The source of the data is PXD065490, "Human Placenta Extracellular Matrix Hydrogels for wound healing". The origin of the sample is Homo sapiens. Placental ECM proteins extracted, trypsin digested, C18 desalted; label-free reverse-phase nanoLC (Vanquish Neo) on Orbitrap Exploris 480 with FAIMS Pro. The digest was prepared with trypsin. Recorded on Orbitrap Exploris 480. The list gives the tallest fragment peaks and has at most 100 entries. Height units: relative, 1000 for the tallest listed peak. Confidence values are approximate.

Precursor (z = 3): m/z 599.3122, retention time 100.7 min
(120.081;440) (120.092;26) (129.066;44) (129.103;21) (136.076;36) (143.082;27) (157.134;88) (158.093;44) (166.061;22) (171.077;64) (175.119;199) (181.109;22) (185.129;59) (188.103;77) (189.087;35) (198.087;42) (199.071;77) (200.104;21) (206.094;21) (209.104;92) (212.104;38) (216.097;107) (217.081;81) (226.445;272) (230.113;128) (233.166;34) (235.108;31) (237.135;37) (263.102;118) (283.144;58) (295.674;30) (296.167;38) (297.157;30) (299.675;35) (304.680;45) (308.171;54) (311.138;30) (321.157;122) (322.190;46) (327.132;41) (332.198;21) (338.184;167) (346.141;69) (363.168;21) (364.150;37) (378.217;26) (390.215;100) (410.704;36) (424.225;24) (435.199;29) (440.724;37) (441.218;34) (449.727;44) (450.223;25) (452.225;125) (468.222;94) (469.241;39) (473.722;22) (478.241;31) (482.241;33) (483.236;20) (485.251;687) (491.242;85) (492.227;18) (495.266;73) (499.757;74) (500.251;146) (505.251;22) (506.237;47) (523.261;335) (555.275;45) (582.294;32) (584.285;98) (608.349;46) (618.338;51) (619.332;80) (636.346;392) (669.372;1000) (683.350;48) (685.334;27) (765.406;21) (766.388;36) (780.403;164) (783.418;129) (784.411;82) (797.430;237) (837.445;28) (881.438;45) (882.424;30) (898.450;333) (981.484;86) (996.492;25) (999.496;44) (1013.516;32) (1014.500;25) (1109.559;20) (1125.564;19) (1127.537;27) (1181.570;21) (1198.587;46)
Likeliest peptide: NTVHAIFDTQAIFYR
Confidence: 0.90
Theoretical neutral mass: 1794.9053 Da
Precursor error: +5.3 ppm
Intensity explained: 82%
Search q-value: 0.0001
Species: Homo sapiens
Measured neutral mass: 1794.915 Da
Order taken from the database: N1-T2, V3-H4
Assignments: 175.119 -> y1; 338.184 -> y2; 485.251 -> y3; 299.675 -> y4^2; 669.372 -> y5; 797.430 -> y6; 1013.516 -> y8; 216.097 -> b2; 452.225 -> b4; 523.261 -> b5; 636.346 -> b6; 783.418 -> b7; 898.450 -> b8; 449.727 -> b8^2; 999.496 -> b9; 500.251 -> b9^2; 1127.537 -> b10; 1198.587 -> b11; 158.093 -> y1-NH3; 321.157 -> y2-NH3; 468.222 -> y3-NH3; 780.403 -> y6-NH3; 881.438 -> y7-NH3; 996.492 -> y8-NH3; 198.087 -> b2-H2O; 199.071 -> b2-NH3; 297.157 -> b3-H2O; 435.199 -> b4-NH3; 505.251 -> b5-H2O; 506.237 -> b5-NH3; 618.338 -> b6-H2O; 619.332 -> b6-NH3; 765.406 -> b7-H2O; 766.388 -> b7-NH3; 440.724 -> b8-H2O^2; 441.218 -> b8-NH3^2; 981.484 -> b9-H2O; 491.242 -> b9-H2O^2; 1109.559 -> b10-H2O; 555.275 -> b10-H2O^2; 1181.570 -> b11-NH3; 188.103 -> a2; 495.266 -> a5; 608.349 -> a6; 157.134 -> AI-CO internal; 181.109 -> HA-CO internal; 185.129 -> AI internal; 189.087 -> DT-CO internal; 200.104 -> QA internal; 209.104 -> HA internal; 212.104 -> TQ-H2O internal; 217.081 -> DT internal; 230.113 -> TQ internal; 235.108 -> FD-CO internal; 237.135 -> VH internal; 263.102 -> FD internal; 283.144 -> FY-CO internal; 308.171 -> VHA internal; 311.138 -> FY internal; 322.190 -> HAI internal; 332.198 -> AIF internal; 346.141 -> FDT-H2O internal; 364.150 -> FDT internal; 424.225 -> IFY internal; 120.081 -> imm F; 136.076 -> imm Y